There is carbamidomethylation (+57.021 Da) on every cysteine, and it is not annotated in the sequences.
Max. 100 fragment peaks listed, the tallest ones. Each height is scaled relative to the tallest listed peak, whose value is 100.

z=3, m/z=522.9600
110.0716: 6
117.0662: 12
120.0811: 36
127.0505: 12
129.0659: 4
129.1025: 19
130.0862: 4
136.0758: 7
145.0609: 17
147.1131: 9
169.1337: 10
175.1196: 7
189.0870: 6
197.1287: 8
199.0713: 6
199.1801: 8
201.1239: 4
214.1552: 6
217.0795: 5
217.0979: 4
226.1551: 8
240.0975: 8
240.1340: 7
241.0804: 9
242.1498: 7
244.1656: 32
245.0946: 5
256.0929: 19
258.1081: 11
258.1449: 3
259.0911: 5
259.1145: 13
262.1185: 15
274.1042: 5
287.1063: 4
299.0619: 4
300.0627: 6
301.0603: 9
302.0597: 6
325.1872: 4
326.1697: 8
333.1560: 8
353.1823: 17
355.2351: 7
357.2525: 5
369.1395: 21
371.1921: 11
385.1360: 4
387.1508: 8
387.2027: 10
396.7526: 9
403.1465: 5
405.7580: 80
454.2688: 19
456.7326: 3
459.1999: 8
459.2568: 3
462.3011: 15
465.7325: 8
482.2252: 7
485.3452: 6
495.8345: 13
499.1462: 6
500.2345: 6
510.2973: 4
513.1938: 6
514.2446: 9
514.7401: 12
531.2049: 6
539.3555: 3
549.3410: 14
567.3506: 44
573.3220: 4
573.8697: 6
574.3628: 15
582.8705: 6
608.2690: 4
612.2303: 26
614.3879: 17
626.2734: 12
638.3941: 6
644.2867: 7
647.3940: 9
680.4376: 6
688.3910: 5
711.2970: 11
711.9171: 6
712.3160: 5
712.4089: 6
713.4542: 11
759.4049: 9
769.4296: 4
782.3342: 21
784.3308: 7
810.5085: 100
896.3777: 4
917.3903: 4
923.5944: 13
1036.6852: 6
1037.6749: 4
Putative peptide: GSEEQLLPVEKLPK
How sure: 99%
Runners-up: n/a
Chemical formula: C70H119N17O23
Explained intensity: 64%
Backbone bonds with an ion: 12 of 13
Protein match: U5 small nuclear ribonucleoprotein 200 kDa helicase (SNRNP200, O75643)
Residues whose order the peaks leave open: G1-S2
Fragment assignments:
  147.1131 y1
  244.1656 y2
  357.2525 y3
  485.3452 y4
  614.3879 y5
  713.4542 y6
  810.5085 y7
  405.7580 y7++
  923.5944 y8
  462.3011 y8++
  1036.6852 y9
  582.8705 y10++
  647.3940 y11++
  711.9171 y12++
  145.0609 b2
  274.1042 b3
  403.1465 b4
  531.2049 b5
  644.2867 b6
  129.1025 y1-H2O
  130.0862 y1-NH3
  226.1551 y2-H2O
  396.7526 y7-H2O++
  573.8697 y10-H2O++
  574.3628 y10-NH3++
  638.3941 y11-H2O++
  127.0505 b2-H2O
  256.0929 b3-H2O
  385.1360 b4-H2O
  513.1938 b5-H2O
  626.2734 b6-H2O
  117.0662 a2
  169.1337 internal-PV-CO
  197.1287 internal-PV
  214.1552 internal-QL-CO
  240.0975 internal-EQ-H2O
  240.1340 internal-EK-H2O
  241.0804 internal-EE-H2O
  242.1498 internal-QL
  258.1081 internal-EQ
  258.1449 internal-EK
  259.0911 internal-EE
  326.1697 internal-PVE
  353.1823 internal-EQL-H2O
  355.2351 internal-QLL
  369.1395 internal-EEQ-H2O
  371.1921 internal-EQL
  387.1508 internal-EEQ
  454.2688 internal-PVEK
  500.2345 internal-EEQL
  567.3506 internal-PVEKL

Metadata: The sample comes from Homo sapiens. Fragmentation type: HCD.